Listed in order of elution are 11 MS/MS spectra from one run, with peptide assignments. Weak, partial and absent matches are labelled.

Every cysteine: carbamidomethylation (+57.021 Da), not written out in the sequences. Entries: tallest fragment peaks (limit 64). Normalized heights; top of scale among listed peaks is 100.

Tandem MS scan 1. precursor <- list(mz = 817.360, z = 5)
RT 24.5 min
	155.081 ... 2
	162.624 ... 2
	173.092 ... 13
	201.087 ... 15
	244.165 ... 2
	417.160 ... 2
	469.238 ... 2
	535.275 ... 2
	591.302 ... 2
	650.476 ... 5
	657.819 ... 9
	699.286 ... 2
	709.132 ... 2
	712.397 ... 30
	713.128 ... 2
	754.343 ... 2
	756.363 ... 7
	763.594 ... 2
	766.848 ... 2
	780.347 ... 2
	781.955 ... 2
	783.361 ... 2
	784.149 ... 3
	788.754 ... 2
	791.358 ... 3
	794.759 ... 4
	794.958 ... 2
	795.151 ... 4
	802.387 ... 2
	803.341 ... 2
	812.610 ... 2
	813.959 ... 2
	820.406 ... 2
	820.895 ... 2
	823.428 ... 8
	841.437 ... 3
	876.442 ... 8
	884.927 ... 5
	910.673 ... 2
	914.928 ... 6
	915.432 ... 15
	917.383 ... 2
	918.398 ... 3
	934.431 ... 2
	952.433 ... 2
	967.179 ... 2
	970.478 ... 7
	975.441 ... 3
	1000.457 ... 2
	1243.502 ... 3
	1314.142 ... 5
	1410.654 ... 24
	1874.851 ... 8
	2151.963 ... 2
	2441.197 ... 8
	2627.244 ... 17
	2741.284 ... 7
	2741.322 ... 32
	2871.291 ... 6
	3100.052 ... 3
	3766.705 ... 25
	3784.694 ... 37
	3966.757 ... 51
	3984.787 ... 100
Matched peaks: -
Top hit: not identified
Neutral mass: 4081.764 Da

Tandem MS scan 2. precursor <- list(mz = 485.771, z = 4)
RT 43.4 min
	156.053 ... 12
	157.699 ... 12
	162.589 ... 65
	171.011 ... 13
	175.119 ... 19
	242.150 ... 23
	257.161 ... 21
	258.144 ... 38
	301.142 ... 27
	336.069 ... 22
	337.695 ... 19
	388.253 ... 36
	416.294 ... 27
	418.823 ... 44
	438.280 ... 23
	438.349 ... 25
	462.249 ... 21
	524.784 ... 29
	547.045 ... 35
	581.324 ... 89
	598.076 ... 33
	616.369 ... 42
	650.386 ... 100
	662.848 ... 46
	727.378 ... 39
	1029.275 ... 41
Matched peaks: 388.253 = y3 | 616.369 = y5 | 524.784 = b9^2 | 581.324 = b10^2 | 662.848 = b11^2 | 727.378 = b12^2 | 257.161 = y2-H2O | 258.144 = y2-NH3
Top hit: SKLEPHRAELYEVLQK
Probability correct: 90%
Formula: C87H142N24O26
Share of listed intensity explained: 38%
Bond coverage: 5 of 15
Neutral mass: 1939.055 Da

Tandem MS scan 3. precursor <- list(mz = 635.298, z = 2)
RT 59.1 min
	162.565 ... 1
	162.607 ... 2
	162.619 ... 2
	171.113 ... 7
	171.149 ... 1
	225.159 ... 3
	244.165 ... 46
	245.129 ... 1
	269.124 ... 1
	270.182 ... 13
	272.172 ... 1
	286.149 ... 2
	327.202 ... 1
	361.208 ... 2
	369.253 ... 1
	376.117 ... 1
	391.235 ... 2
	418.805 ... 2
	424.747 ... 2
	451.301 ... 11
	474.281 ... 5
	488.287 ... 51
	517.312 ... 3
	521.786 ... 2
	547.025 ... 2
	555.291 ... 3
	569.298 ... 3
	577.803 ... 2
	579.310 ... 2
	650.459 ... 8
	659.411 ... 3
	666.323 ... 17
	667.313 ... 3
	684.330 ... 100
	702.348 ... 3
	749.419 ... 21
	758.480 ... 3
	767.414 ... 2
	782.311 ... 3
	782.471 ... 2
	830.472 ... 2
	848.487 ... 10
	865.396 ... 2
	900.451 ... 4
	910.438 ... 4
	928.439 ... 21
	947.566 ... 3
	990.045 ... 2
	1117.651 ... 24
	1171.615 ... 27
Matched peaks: 244.165 = y2 | 391.235 = y3 | 488.287 = y4 | 286.149 = b2 | 782.311 = b6 | 521.786 = y9-H3PO4^2 | 269.124 = b2-NH3 | 569.298 = b5-H3PO4 | 684.330 = b6-H3PO4 | 245.129 = int. PF
Top hit: ERTLS(ph)DPFPK
Probability correct: 65%
Other contenders: ERT(ph)LSDPFPK - 25%
Same sequence; the site is what is uncertain.
Neutral mass: 1268.581 Da

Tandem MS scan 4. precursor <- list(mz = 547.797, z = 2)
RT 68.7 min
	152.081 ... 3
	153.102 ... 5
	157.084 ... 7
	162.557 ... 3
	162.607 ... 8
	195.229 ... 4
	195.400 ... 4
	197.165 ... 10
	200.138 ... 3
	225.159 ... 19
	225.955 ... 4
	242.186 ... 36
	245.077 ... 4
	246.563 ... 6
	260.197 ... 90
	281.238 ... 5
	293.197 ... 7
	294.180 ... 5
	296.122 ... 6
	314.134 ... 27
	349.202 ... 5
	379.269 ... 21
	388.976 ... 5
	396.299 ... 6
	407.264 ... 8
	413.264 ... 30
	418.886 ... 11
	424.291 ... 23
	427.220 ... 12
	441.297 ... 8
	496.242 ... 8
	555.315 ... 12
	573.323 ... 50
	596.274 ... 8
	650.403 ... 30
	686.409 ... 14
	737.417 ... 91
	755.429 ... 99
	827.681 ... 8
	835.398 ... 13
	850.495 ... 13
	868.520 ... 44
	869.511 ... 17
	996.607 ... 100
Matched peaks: 260.197 = y2 | 573.323 = y5 | 686.409 = y6 | 242.186 = b2 | 835.398 = b7 | 555.315 = y5-H2O | 755.429 = y7-H3PO4 | 868.520 = y8-H3PO4 | 225.159 = b2-NH3 | 424.291 = b4-H3PO4 | 737.417 = b7-H3PO4 | 850.495 = b8-H3PO4 | 296.122 = int. PTD-H2O | 314.134 = int. PTD | 427.220 = int. LPTD
Top hit: KLS(ph)LPTDLK
Probability correct: 95%
Formula: C46H84N11O17P
Share of listed intensity explained: 62%
Bond coverage: 4 of 8
Neutral mass: 1093.579 Da

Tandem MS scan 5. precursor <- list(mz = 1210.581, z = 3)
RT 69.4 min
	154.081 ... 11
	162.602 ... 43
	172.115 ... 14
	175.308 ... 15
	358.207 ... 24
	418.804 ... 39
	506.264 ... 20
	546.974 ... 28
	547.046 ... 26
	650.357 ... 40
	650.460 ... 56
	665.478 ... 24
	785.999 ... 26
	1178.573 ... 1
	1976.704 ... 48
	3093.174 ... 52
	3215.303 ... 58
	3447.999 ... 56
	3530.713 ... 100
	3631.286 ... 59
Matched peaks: -
Top hit: no confident match
Neutral mass: 3628.721 Da

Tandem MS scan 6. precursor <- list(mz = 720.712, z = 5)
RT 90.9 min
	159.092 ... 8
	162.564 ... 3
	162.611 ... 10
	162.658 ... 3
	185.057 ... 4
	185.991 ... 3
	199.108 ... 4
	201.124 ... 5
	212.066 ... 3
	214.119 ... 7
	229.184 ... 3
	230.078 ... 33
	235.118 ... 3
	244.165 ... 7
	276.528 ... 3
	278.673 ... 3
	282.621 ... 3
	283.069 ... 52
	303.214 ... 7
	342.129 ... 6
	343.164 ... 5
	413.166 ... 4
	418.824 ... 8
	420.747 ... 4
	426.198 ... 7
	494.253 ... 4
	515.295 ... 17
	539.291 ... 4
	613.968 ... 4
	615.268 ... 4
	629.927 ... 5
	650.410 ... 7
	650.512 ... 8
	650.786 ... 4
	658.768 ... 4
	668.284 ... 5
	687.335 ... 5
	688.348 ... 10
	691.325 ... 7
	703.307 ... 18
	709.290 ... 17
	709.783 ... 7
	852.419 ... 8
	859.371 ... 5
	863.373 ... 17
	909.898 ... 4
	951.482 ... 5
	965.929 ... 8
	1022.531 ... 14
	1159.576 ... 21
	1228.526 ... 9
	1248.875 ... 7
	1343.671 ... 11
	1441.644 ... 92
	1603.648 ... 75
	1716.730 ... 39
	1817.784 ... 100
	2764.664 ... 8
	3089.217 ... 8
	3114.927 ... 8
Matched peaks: -
Top hit: unknown
Neutral mass: 3598.524 Da

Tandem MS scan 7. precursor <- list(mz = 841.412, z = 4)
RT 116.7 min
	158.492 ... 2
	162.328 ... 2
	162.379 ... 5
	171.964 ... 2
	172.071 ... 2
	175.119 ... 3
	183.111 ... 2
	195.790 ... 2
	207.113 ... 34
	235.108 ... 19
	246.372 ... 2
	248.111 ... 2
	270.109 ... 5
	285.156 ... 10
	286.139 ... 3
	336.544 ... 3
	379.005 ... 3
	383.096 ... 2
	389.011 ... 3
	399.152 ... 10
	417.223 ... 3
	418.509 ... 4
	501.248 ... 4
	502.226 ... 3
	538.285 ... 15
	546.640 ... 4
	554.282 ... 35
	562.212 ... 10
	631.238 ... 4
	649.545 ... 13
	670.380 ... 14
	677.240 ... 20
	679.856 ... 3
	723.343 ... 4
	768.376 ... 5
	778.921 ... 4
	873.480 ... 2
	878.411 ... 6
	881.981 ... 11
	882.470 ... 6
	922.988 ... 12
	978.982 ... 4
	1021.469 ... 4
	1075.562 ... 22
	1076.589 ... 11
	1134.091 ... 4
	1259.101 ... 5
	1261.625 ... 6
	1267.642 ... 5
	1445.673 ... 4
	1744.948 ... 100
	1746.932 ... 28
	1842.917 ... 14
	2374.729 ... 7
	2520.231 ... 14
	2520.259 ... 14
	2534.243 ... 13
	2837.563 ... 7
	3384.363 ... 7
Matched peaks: 175.119 = y1 | 417.223 = y3 | 554.282 = y4 | 768.376 = y6 | 1075.562 = y9 | 538.285 = y9^2 | 1842.917 = y15 | 235.108 = b2 | 1744.948 = y15-H3PO4 | 1259.101 = y21-H2O^2 | 2534.243 = y22-H3PO4 | 1267.642 = y22-H3PO4^2 | 207.113 = a2 | 172.071 = int. NG | 270.109 = int. PGD | 285.156 = int. NGL | 399.152 = int. PGDE | 562.212 = int. PGDEY | 677.240 = int. PGDEYD
Top hit: SFVNGLLPGDEYDIPPLRHS(ph)PPLVDHNQR
Probability correct: 90%
Formula: C147H225N42O47P
Share of listed intensity explained: 58%
Bond coverage: 7 of 28
Neutral mass: 3361.619 Da

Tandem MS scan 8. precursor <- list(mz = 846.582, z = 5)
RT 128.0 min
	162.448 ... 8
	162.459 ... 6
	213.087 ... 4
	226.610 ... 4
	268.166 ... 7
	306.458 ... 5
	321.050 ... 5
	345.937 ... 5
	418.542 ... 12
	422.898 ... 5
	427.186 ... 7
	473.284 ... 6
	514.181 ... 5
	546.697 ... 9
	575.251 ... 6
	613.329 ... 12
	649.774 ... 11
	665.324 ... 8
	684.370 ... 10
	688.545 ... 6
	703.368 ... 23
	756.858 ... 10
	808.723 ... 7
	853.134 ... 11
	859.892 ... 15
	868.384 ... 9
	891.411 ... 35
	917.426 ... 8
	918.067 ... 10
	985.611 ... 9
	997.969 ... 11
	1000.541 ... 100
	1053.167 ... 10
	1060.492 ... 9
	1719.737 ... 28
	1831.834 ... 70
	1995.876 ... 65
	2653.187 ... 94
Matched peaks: -
Top hit: unknown
Neutral mass: 4227.874 Da

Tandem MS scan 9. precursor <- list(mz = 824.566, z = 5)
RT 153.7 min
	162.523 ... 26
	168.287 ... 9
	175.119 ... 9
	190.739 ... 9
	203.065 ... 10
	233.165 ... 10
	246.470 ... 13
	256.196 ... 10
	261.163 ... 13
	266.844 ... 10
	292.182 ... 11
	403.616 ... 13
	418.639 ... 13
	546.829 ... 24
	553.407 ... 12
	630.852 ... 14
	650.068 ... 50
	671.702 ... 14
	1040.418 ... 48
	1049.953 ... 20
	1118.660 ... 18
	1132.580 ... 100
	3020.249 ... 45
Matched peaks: -
Top hit: none found
Neutral mass: 4117.794 Da

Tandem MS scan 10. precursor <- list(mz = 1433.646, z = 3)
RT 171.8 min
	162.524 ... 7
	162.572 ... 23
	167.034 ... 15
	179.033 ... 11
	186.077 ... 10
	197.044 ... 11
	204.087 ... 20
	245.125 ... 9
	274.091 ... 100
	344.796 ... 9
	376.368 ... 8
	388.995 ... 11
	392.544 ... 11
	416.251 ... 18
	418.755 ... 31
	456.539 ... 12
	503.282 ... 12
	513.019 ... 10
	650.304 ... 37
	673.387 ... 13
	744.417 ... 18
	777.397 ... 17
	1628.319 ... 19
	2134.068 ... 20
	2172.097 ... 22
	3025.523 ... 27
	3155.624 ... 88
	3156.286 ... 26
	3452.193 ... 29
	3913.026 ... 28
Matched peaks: -
Top hit: unassigned
Neutral mass: 4297.916 Da

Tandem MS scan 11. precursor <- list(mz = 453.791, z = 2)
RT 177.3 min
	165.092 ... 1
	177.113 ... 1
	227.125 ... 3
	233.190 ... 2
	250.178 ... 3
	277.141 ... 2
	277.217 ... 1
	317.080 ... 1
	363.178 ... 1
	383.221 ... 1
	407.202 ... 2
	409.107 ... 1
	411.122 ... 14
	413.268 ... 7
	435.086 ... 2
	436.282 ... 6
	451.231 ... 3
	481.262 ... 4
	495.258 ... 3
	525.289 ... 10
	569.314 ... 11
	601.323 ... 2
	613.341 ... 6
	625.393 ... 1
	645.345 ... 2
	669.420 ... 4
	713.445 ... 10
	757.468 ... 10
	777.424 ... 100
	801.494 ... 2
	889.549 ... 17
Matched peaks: -
Top hit: RPPKRPR
Probability correct: 60%
Neutral mass: 905.567 Da

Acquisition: Organism(s): Carassius carassius. Conditions of this sample: material: brain; extract: phosphopeptides (TiO2 enrichment). Proteins were proteolysed with trypsin. Acquisition instrument: Q Exactive.